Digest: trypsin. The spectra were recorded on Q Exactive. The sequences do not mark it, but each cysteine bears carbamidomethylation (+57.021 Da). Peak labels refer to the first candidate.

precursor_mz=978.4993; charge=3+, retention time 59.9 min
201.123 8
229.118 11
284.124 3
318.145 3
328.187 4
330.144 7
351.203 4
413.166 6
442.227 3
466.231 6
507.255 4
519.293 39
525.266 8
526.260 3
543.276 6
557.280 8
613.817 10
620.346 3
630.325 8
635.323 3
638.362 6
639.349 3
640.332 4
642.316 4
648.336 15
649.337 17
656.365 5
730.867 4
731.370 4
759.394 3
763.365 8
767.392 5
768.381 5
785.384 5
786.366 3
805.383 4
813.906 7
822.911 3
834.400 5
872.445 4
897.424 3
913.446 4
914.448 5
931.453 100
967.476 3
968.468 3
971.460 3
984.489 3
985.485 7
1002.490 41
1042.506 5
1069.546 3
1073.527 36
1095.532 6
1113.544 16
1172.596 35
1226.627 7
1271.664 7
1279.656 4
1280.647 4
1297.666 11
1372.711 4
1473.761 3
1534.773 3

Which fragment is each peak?
a2	201.123
b2	229.118
PAD internal	284.124
b3	328.187
y3	351.203
PADE internal	413.166
b4	442.227
y9 2+	466.231
y5	519.293
b5-H2O	525.266
b5	543.276
y6-H2O	630.325
y6	648.336
b6	656.365
y7	763.365
b7-H2O	767.392
b7-NH3	768.381
y8	834.400
b8-NH3	897.424
y9-H2O	913.446
b8	914.448
y9	931.453
b9-H2O	967.476
b9	985.485
y10	1002.490
b10	1042.506
y11	1073.527
b11-H2O	1095.532
b11	1113.544
y12	1172.596
b12	1226.627
y13	1271.664
b13-H2O	1279.656
b13-NH3	1280.647
b13	1297.666
y14	1372.711
y15	1473.761

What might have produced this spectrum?
EVVNTLEEAGALAYTTVVAAPADEPAGFK [very high, 99%]

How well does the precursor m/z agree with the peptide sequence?
The theoretical m/z is 978.4975, which gives an error of +1.9 ppm.

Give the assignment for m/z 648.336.
m/z 648.336, ion y6, the last 6 residues (EPAGFK), charge 1+.

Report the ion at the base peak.
m/z 931.453: y9, the last 9 residues (PADEPAGFK), charge 1+.

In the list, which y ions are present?
y3, y5, y6, y7, y8, y9, y10, y11, y12, y13, y14 and y15.